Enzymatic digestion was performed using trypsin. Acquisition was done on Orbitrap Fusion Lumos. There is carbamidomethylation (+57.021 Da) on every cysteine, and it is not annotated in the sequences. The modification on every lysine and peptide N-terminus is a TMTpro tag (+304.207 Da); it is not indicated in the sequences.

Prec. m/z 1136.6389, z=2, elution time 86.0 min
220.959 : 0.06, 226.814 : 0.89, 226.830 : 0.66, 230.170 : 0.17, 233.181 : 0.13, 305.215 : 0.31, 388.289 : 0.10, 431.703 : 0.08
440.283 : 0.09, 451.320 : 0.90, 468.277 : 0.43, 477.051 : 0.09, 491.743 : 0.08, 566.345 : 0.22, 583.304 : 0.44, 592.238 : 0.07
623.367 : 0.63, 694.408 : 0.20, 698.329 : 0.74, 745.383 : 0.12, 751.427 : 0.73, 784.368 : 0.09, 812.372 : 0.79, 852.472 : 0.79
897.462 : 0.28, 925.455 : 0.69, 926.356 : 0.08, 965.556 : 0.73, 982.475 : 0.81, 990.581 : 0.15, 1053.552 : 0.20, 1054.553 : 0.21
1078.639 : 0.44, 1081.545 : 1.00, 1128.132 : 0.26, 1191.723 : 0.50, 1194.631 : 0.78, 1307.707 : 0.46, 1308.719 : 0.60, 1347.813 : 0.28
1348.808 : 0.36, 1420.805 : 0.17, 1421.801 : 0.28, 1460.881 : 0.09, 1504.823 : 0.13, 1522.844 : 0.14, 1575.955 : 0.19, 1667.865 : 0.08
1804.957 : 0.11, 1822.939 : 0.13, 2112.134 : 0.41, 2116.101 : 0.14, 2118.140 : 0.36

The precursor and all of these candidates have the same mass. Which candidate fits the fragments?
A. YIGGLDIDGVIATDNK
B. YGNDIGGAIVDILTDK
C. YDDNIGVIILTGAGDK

C (YDDNIGVIILTGAGDK). Matched b and y ions per candidate: 6 for A, 4 for B and 20 for C.

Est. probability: 99%
Peaks accounted for: 1081.545 [b7]; 451.320 [y1]; 982.475 [b6]; 812.372 [b4]; 852.472 [y6]; 1194.631 [b8]; 698.329 [b3]; 965.556 [y7]; 751.427 [y5]; 925.455 [b5]; 623.367 [y3]; 1308.719 [b9 isotope]; 1191.723 [y9]; 1307.707 [b9]; 1078.639 [y8]; 583.304 [b2]; 468.277 [b1]; 1348.808 [y11 isotope]; 305.215 [tag ion]; 1347.813 [y11]; 897.462 [a5]; 1421.801 [b10 isotope]; 566.345 [y2]; 1054.553 [a7 isotope]; 694.408 [y4]; 1053.552 [a7]; 1420.805 [b10]; 1504.823 [b11-NH3]; 440.283 [a1]